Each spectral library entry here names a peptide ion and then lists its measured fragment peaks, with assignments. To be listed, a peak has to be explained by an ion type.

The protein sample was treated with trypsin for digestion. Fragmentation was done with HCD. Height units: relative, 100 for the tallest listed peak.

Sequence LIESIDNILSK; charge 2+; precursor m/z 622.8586
130.086 / 6 (y1-NH3),
147.113 / 10 (y1),
199.181 / 100 (a2),
227.176 / 29 (b2),
234.145 / 11 (y2),
243.135 / 8 (internal-IE),
347.229 / 14 (y3),
574.358 / 8 (y5),
689.380 / 12 (y6),
802.470 / 11 (y7),
889.500 / 30 (y8),
1000.529 / 8 (y9-H2O),
1018.543 / 51 (y9),
1131.626 / 8 (y10)
Confidence: almost certain

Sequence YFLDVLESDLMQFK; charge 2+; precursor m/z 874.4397
283.145 / 100 (a2),
294.182 / 16 (y2),
311.139 / 64 (b2),
376.190 / 17 (internal-FLD),
404.230 / 12 (y3-H2O),
422.240 / 10 (y3),
539.253 / 29 (b4),
553.283 / 20 (y4),
666.364 / 15 (y5),
868.429 / 22 (y7),
997.464 / 32 (y8),
1110.562 / 54 (y9),
1209.598 / 12 (y10),
1324.659 / 20 (y11),
1437.725 / 23 (y12)
Confidence: almost certain

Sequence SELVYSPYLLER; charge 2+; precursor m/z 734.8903
175.119 / 16 (y1),
185.166 / 11 (internal-LV-CO),
189.088 / 21 (a2),
199.181 / 10 (internal-LL-CO),
213.161 / 6 (internal-LV),
217.082 / 71 (b2),
227.176 / 5 (internal-LL),
251.105 / 4 (internal-YS),
302.172 / 3 (a3),
312.155 / 3 (b3-H2O),
330.167 / 54 (b3),
395.726 / 3 (y6 2+),
401.243 / 4 (a4),
429.235 / 6 (b4),
790.446 / 34 (y6),
877.478 / 43 (y7),
1022.535 / 3 (y8-H2O),
1040.542 / 100 (y8),
1139.614 / 30 (y9),
1252.698 / 6 (y10)
Confidence: almost certain